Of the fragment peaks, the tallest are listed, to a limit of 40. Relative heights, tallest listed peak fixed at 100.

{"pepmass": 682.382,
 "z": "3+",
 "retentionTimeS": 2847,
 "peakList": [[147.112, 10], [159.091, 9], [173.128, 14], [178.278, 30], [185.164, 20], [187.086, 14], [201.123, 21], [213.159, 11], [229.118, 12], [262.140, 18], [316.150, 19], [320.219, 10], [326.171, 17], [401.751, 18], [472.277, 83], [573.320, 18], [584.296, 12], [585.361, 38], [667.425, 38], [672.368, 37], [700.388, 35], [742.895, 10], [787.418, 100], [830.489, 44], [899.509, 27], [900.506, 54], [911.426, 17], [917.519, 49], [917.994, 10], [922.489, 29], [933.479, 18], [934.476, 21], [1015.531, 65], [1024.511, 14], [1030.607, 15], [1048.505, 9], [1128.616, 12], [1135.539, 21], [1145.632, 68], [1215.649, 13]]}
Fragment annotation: y1 147.112, y2 262.140, y4 472.277, y5 585.361, y6 700.388, y7 787.418, y8 900.506, y9 1015.531, y10 1128.616, y11 1215.649, b2 213.159, b6 667.425, b7 830.489, b8 917.519, b9 1030.607, b10 1145.632, b10^2 573.320, b8-H2O 899.509, a2 185.164, internal-SL-CO 173.128, internal-SL 201.123, internal-LD 229.118, internal-SLD 316.150, internal-DLP 326.171
Ranking:
1. VLARNLYSLDLSDLPLDK: 99%
Mods: none; Calculated mass: 2044.1205 Da; Matched intensity: 74%; Bond coverage: 12 of 17; Neutral mass: 2044.124 Da

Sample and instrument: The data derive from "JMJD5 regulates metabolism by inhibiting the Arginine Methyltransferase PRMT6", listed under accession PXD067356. The study covers Homo sapiens and Mus musculus. Recorded for this sample: genotype: JMJD5 wild type. Cleavage enzyme: trypsin. The instrument in this experiment was Orbitrap Fusion Lumos; ions were fragmented by HCD.